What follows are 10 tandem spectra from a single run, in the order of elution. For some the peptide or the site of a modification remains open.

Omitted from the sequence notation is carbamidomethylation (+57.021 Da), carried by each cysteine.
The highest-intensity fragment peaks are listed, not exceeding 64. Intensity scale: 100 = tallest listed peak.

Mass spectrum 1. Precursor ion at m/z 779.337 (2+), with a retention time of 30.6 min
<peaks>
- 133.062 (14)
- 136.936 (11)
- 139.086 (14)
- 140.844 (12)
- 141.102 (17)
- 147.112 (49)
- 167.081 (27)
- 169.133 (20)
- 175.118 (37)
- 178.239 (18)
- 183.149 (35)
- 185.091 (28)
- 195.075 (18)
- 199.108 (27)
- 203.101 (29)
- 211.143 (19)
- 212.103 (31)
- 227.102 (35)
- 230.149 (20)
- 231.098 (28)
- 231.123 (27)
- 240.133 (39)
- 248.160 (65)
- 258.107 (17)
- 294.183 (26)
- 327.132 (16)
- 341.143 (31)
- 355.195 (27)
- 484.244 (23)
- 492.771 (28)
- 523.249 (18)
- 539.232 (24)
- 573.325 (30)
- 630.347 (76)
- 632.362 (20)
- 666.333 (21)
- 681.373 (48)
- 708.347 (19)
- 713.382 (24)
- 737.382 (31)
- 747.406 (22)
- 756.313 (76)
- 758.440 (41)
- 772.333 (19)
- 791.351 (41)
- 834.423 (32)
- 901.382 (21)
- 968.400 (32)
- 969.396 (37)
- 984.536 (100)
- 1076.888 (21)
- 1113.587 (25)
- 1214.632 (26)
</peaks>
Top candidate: no peptide assigned

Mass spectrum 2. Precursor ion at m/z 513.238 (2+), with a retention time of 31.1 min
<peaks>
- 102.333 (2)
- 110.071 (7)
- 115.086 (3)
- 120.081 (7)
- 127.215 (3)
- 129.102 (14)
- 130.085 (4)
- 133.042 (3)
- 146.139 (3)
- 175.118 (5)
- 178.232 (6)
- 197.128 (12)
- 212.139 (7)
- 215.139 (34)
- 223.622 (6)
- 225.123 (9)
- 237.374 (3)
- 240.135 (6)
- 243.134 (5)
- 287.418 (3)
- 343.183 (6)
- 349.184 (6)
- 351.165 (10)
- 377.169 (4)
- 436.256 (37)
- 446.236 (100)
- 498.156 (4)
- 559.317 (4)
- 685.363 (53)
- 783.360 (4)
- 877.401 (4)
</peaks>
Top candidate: ELGS(ph)LPSSR
ID confidence: 95%
Matched intensity: 61%; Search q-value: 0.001; From protein: Cullin-9 (Cul9, Q80TT8); Stretches of unproven order: E1-L2, G3-S4
Ion assignments:
m/z 175.118: y1
m/z 215.139: a2
m/z 223.622: y4++
m/z 225.123: b2-H2O
m/z 243.134: b2
m/z 343.183: y7-H3PO4++
m/z 349.184: y3
m/z 446.236: y4
m/z 559.317: y5
m/z 685.363: y7-H3PO4

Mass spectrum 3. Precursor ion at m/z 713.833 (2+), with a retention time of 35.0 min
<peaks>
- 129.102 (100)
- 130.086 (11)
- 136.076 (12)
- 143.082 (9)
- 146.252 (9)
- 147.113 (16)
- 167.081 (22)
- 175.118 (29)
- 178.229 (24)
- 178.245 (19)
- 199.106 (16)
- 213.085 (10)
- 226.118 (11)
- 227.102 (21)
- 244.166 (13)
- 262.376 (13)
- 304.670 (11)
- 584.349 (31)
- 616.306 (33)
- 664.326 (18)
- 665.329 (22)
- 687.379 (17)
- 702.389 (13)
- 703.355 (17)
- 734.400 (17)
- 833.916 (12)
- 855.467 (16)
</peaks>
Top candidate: no reliable match

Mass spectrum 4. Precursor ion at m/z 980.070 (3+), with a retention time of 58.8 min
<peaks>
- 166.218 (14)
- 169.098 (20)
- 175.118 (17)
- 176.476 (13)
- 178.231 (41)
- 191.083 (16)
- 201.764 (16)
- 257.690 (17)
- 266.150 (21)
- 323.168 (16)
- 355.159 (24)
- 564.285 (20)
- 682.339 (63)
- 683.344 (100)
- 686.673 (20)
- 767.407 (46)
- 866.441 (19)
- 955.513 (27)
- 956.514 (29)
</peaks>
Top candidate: no confident match

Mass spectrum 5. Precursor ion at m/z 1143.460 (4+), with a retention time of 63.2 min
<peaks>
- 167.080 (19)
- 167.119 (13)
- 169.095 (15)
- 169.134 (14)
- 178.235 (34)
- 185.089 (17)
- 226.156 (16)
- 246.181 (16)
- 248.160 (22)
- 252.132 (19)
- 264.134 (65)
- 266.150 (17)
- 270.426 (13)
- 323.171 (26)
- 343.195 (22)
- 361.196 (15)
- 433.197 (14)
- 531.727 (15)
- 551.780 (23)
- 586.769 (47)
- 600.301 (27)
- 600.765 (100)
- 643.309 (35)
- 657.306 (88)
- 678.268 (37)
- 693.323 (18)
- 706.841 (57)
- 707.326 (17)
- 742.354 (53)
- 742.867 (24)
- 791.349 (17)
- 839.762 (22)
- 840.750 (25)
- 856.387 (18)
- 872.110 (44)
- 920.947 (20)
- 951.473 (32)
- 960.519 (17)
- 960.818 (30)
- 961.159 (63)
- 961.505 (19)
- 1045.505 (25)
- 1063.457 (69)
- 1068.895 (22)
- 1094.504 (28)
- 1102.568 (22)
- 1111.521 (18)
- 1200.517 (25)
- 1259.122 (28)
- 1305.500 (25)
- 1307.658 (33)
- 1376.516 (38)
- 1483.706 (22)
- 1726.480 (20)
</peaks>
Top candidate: no reliable match

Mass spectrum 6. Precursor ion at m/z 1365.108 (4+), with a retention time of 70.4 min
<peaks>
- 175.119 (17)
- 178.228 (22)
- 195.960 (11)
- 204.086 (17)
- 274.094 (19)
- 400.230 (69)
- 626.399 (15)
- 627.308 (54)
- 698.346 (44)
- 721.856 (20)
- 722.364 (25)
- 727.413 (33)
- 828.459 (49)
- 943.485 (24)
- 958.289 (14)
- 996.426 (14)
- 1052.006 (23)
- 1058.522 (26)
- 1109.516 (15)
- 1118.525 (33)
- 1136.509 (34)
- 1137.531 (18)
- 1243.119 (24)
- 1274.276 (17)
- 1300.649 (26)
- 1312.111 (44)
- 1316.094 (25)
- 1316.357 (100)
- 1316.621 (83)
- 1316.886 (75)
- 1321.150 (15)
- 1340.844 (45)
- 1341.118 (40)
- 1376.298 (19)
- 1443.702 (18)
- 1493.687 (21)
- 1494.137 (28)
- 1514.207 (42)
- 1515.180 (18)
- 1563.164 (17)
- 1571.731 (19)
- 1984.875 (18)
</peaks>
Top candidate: unassigned

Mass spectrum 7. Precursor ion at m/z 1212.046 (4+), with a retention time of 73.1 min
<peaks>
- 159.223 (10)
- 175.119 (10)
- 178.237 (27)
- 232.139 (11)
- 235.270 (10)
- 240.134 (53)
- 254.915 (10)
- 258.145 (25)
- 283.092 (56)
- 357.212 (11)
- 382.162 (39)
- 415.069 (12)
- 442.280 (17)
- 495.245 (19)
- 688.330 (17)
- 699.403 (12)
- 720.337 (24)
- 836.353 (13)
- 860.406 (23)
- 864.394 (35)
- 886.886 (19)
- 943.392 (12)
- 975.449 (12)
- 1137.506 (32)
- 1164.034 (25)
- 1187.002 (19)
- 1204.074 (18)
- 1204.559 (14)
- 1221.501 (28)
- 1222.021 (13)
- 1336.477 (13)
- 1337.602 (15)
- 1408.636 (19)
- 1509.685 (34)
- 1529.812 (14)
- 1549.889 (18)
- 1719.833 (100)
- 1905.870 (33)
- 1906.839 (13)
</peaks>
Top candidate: no peptide assigned

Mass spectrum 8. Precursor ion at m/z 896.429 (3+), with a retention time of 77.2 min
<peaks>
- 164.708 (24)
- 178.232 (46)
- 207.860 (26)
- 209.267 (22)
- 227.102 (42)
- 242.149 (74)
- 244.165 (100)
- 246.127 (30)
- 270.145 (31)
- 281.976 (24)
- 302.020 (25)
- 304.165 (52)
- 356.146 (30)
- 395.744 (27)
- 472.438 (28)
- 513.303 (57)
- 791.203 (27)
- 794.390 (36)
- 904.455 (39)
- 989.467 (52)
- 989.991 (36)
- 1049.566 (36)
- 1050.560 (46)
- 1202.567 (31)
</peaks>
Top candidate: no confident match

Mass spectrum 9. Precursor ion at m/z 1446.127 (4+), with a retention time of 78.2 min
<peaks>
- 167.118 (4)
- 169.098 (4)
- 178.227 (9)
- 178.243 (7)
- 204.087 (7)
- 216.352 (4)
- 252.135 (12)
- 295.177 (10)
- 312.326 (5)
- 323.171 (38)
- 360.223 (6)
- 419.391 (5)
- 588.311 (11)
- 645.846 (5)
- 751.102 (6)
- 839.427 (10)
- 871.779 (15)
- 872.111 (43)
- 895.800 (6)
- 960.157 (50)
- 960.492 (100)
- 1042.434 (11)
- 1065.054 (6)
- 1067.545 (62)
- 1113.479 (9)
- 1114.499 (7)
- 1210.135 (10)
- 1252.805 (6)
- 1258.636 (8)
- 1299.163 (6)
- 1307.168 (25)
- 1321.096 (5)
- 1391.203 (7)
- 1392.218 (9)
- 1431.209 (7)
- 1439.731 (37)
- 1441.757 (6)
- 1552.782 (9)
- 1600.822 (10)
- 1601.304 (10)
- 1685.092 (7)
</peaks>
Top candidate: no confident match

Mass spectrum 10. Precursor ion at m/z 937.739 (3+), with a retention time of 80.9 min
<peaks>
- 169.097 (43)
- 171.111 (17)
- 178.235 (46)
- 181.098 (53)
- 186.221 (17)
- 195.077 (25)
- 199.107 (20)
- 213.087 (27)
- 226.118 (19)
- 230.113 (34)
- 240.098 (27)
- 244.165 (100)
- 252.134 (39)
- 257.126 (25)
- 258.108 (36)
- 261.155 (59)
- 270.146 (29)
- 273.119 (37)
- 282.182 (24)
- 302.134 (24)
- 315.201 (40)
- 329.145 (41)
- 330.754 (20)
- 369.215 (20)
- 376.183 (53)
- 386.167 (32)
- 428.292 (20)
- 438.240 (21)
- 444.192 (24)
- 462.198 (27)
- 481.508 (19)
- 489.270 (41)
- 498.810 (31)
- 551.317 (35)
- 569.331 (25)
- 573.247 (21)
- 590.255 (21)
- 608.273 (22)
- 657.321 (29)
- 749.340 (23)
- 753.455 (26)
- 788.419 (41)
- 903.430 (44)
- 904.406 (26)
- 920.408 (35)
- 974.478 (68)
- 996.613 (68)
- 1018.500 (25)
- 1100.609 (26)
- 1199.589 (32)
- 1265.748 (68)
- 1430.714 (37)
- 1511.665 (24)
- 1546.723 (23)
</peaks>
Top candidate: TGNAYLTAELST(ph)PDGS(ph)VADGEILDNK
ID confidence: 40%
Alternative assignments: TGNAYLTAELS(ph)TPDGS(ph)VADGEILDNK 25%; TGNAYLTAELS(ph)T(ph)PDGSVADGEILDNK 10%
Ion assignments under the best match:
m/z 261.155: y2
m/z 273.119: b3
m/z 302.134: internal-TAE
m/z 376.183: y3
m/z 489.270: y4
m/z 788.419: y7
m/z 903.430: y8
m/z 904.406: b9-NH3
m/z 974.478: y9
m/z 1199.589: y12-H3PO4

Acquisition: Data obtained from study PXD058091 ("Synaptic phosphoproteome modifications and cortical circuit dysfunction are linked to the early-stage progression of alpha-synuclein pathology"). Sampled organism(s): Mus musculus. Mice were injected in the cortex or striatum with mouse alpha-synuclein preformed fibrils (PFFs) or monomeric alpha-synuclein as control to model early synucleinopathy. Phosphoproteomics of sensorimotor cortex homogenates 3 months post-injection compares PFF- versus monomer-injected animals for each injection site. Recorded for this sample: strain: C57; material: sensorimotor cortex homogenate; treatment: alpha-synuclein preformed fibrils; time: 3 months post-injection; extract: phosphopeptide enrichment (PolyMAC). The proteins were cleaved with trypsin. Instrument: Orbitrap Fusion Lumos (fragmentation by HCD).